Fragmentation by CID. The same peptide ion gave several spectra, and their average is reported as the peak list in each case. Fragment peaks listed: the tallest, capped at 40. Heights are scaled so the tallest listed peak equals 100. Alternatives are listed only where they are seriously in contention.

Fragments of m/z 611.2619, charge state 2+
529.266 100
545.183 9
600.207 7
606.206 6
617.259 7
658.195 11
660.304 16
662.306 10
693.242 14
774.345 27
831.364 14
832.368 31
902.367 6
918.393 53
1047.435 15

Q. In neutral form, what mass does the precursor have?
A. That works out to 1220.509 Da: (m/z − 1.00728) × 2.

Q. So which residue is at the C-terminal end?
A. R (arginine).

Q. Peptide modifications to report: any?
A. Negative.

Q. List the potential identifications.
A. {"SSESGNMPEQR": "very high"}

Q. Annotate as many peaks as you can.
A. 529.266 (y4) | 660.304 (y5) | 693.242 (b7) | 774.345 (y6) | 831.364 (y7) | 918.393 (y8) | 1047.435 (y9)

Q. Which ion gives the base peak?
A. Ion: y4. m/z: 529.266. Corresponds to the last 4 residues (PEQR), charge 1+.

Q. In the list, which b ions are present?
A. b7.

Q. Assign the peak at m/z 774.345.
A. m/z 774.345, ion y6, the last 6 residues (NMPEQR), charge 1+.

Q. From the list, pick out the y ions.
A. y4, y5, y6, y7, y8 and y9.